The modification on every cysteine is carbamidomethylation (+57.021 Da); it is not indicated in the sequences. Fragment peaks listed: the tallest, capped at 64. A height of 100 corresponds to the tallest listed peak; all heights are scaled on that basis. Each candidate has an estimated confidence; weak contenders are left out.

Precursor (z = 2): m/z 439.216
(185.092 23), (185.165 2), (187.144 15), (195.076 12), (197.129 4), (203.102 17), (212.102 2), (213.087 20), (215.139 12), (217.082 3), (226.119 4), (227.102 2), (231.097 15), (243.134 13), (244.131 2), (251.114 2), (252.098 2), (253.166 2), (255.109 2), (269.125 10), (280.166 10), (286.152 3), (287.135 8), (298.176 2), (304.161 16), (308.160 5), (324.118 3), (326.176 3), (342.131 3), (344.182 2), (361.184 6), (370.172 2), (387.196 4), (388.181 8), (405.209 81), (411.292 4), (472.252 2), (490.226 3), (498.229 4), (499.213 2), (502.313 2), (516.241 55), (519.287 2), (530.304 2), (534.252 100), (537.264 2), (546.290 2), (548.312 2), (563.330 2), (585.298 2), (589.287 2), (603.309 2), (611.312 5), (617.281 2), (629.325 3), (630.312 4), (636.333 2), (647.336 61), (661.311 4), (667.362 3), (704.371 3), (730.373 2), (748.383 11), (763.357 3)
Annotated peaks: y4 = 534.252 | y3 = 405.209 | y5 = 647.336 | y4-H2O = 516.241 | b2-H2O = 213.087 | a2 = 203.102 | y2 = 304.161 | internal TL-CO = 187.144 | b2 = 231.097 | internal LE = 243.134 | internal TL = 215.139 | y6 = 748.383 | y3-NH3 = 388.181 | y2-NH3 = 287.135 | y5-NH3 = 630.312 | y3-H2O = 387.196 | internal TL-H2O = 197.129 | y2-H2O = 286.152 | y5-H2O = 629.325 | b3 = 344.182 | y6-H2O = 730.373
Possible peptides: {"ETLETER": 0.99}
Monoisotopic mass: 876.4189 Da
Share of listed intensity explained: 74%
Bond coverage: 5 of 6
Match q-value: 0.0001
Protein: Paraflagellar rod component par4 (LMXM_05_0040, E9AKA8)
Organism: Leishmania mexicana
Residues the ladder does not order: E6-R7

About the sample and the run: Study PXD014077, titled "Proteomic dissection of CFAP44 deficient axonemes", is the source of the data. Taxonomy: Leishmania mexicana MHOM/GT/2001/U1103. The study asks how loss of the axonemal protein CFAP44 changes the protein composition of the Leishmania mexicana flagellar axoneme. Flagellar skeletons were purified from CFAP44 knockout promastigotes and the parental Cas9 T7 line and compared by label-free quantitative proteomics. Sample details: strain: MHOM/GT/2001/U1103 Cas9 T7; material: flagellar skeletons (axonemes) of promastigotes; genotype: parental (Cas9 T7); extract: detergent- and salt-insoluble flagellar skeleton fraction. Proteins were digested with trypsin. Spectra were recorded on Q Exactive using HCD fragmentation.